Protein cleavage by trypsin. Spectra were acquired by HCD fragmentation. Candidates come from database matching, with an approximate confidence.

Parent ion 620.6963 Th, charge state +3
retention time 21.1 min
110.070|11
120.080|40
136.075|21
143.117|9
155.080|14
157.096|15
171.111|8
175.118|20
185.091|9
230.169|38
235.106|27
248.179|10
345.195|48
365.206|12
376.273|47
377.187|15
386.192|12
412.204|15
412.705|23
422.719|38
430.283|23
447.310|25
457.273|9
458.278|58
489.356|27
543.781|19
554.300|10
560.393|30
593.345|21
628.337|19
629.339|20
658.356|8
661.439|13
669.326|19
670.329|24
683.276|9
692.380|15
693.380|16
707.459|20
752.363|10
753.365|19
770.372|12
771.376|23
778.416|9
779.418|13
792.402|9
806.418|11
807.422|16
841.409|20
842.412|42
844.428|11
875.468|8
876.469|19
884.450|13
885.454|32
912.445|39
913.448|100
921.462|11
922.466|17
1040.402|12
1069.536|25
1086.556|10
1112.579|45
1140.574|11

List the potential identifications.
[TMT6plex]-RDIDDLELTLAK[TMT6plex], probability 0.98

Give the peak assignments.
376.273 -> y1 | 422.719 -> b5++ | 230.169 -> intact tag | 560.393 -> y3 | 1069.536 -> b7-NH3 | 447.310 -> y2 | 430.283 -> y2-NH3 | 543.781 -> b7++ | 661.439 -> y4 | 365.206 -> b4++ | 844.428 -> b5 | 1086.556 -> b7

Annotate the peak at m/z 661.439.
The ion y4 gives the peak at m/z 661.439; it corresponds to the last 4 residues (TLAK), charge 1+.

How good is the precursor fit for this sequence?
Since the calculated m/z is 620.6996, the error works out to -5.3 ppm.